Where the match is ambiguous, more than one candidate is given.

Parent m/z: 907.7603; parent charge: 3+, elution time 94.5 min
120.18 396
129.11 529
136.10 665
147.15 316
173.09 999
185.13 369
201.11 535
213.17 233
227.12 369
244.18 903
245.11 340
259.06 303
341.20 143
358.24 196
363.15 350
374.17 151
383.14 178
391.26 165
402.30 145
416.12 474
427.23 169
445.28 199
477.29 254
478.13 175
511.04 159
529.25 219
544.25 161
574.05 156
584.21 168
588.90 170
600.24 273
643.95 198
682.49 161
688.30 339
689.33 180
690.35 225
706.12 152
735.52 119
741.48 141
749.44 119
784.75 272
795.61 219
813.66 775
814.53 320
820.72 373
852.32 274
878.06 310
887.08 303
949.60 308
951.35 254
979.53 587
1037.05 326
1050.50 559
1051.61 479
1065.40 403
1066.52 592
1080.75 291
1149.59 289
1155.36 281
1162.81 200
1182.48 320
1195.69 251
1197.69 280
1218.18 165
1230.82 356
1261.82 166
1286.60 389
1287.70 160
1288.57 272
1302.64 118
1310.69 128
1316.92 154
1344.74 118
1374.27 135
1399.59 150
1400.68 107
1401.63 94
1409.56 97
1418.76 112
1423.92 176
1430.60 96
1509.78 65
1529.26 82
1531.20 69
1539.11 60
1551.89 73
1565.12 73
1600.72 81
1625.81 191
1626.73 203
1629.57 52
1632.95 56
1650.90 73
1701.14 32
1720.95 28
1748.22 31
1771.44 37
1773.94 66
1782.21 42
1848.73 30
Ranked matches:
- SLEDFGDGGAFPEIHVAQYPLDMGR (99%)
Elemental formula: C121H177N31O39S
Mass error: +1.8 ppm
Matched intensity: 36%
Cleavages seen: 13 of 24
Neutral mass: 2720.259 Da
Peak annotations:
  120.18 imm F
  136.10 imm Y
  173.09 a2
  201.11 b2
  363.15 y3
  427.23 b4-H2O
  445.28 b4
  643.95 y11++
  688.30 y6
  689.33 y6 iso1
  813.66 y14++
  887.08 y15++
  951.35 y17++
  979.53 y8 or y18++
  1037.05 y19++
  1050.50 y9
  1065.40 y20++
  1149.59 y10
  1286.60 y11
  1287.70 y11 iso1
  1399.59 y12
  1400.68 y12 iso1
  1625.81 y14
  1626.73 y14 iso1

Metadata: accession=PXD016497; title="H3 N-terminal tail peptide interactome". Material from Xenopus laevis was analysed. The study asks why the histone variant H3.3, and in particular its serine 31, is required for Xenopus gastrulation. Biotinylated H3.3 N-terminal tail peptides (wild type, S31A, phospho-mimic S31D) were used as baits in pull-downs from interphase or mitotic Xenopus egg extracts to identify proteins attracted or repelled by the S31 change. Recorded for this sample: material: egg extract; extract: biotinylated H3.3 N-terminal tail peptide pull-down, streptavidin beads. Proteolytic enzyme: trypsin. Fragmentation: HCD; instrument: Orbitrap Fusion. Fragments were measured at unit resolution, so match them within 0.5 m/z.